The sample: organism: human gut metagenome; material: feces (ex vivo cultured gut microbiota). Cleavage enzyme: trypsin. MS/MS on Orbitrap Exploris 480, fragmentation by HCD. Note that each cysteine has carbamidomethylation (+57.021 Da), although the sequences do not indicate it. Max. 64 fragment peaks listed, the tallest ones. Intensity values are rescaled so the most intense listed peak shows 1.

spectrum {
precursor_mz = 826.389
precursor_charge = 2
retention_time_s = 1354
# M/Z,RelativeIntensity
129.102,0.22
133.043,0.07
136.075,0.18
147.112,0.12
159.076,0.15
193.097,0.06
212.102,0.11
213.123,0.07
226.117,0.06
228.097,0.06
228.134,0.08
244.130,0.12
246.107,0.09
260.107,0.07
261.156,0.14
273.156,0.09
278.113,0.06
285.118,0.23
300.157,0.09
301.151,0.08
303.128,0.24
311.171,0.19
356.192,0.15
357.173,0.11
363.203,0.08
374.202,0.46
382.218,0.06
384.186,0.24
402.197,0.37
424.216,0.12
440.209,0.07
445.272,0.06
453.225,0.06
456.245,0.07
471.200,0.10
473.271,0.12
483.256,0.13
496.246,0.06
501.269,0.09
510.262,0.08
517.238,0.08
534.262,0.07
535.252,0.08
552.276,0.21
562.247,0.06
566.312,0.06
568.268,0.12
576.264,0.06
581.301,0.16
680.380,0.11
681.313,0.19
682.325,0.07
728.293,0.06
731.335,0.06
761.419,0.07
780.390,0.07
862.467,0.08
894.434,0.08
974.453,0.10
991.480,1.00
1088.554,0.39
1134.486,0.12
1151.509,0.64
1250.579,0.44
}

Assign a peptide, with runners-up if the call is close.
TGSGVVCPNVEQYNK
How sure: 0.99
Other contenders: nothing close

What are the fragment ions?
147.112	y1
261.156	y2
424.216	y3
552.276	y4
681.313	y5
780.390	y6
894.434	y7
991.480	y8
496.246	y8^2
1151.509	y9
576.264	y9^2
1250.579	y10
159.076	b2
246.107	b3
303.128	b4
402.197	b5
501.269	b6
129.102	y1-H2O
244.130	y2-NH3
534.262	y4-H2O
535.252	y4-NH3
974.453	y8-NH3
1134.486	y9-NH3
228.097	b3-H2O
285.118	b4-H2O
384.186	b5-H2O
483.256	b6-H2O
374.202	a5
473.271	a6
212.102	int. PN
260.107	int. VC
278.113	int. YN
301.151	int. GSGV
311.171	int. PNV
357.173	int. VEQ
440.209	int. PNVE
471.200	int. VCPN
568.268	int. PNVEQ
731.335	int. PNVEQY
133.043	imm. C(cam)
136.075	imm. Y

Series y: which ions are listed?
y1, y2, y3, y4, y5, y6, y7, y8, y9 and y10.

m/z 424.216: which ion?
m/z 424.216, ion y3, the last 3 residues (YNK), charge 1+.

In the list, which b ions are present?
b2, b3, b4, b5 and b6.